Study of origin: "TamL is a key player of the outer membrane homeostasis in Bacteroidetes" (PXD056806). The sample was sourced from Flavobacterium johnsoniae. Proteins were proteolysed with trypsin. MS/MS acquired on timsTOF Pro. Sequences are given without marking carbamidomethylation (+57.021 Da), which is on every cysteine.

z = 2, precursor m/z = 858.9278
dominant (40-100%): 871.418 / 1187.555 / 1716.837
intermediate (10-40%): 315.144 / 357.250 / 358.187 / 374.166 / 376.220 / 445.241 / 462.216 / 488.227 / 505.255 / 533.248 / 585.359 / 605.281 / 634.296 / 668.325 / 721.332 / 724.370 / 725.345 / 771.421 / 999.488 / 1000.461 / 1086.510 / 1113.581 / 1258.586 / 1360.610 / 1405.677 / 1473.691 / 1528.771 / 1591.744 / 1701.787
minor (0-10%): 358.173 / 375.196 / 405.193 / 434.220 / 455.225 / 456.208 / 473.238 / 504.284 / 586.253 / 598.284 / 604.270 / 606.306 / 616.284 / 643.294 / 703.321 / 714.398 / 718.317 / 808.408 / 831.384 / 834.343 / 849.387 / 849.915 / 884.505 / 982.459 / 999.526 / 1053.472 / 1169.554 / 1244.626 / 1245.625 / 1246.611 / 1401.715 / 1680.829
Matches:
1. TSQGVMNDLGEEVLPK, confident, 99%
Molecular formula: C72H121N19O27S
Precursor error: +0.6 ppm
Bonds covered: 12 of 15
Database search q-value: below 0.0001
From protein: DNA-directed RNA polymerase subunit beta (rpoB, A5FIJ3)
Position in protein: 946-961
Taxon: Flavobacterium johnsoniae
Precursor neutral mass: 1715.841 Da
Residues the ladder does not order: Q3-G4, E12-V13, P15-K16
Explained peaks:
357.250,y_3
374.166,b_4
445.241,a_5
455.225,b_5-H2O
456.208,b_5-NH3
473.238,b_5
585.359,y_5
604.270,b_6
714.398,y_6
718.317,b_7
771.421,y_7
808.408,y_15²⁺
849.915,p-H2O²⁺
884.505,y_8
999.526,y_9
1113.581,y_10
1244.626,y_11
1245.625,y_11+i
1360.610,b_13
1473.691,b_14
1528.771,y_14
1716.837,p